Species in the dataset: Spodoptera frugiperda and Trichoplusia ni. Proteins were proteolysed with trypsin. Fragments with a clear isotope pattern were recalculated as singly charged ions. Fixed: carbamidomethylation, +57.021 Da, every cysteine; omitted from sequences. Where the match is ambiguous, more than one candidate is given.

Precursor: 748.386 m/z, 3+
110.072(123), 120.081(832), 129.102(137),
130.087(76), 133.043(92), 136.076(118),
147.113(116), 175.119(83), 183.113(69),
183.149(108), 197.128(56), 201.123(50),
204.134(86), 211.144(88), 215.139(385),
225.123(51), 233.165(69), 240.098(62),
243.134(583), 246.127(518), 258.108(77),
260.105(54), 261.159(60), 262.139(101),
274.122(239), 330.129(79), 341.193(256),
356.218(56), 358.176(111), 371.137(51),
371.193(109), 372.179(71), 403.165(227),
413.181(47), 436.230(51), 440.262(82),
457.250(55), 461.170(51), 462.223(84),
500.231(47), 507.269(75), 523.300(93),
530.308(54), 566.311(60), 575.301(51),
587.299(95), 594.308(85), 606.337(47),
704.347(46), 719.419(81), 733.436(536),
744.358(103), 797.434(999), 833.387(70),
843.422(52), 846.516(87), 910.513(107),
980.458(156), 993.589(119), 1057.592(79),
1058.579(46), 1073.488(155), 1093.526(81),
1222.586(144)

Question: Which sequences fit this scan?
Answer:
  IELEQMVDDIFLPIM[Oxidation]VHGK (firm)

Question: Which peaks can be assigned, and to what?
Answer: 147.113 y(1) | 204.134 y(2) | 341.193 y(3) | 440.262 y(4) | 587.299 y(5) | 797.434 y(7) | 910.513 y(8) | 1057.592 y(9) | 243.134 b(2) | 356.218 b(3) | 744.358 b(6) | 843.422 b(7) | 1073.488 b(9) | 129.102 y(1)-H2O | 130.087 y(1)-NH3 | 523.300 y(5)-CH4SO | 733.436 y(7)-CH4SO | 846.516 y(8)-CH4SO | 993.589 y(9)-CH4SO | 225.123 b(2)-H2O | 215.139 a(2) | 183.149 int LP-CO | 211.144 int LP | 233.165 int IF-CO | 240.098 int EQ-H2O | 258.108 int EQ | 260.105 int QM | 261.159 int IF | 330.129 int VDD | 371.193 int LEQ | 372.179 int ELE | 457.250 int PIM[Oxidation]V | 461.170 int MVDD | 500.231 int ELEQ | 594.308 int PIM[Oxidation]VH | 110.072 immonium H | 120.081 immonium F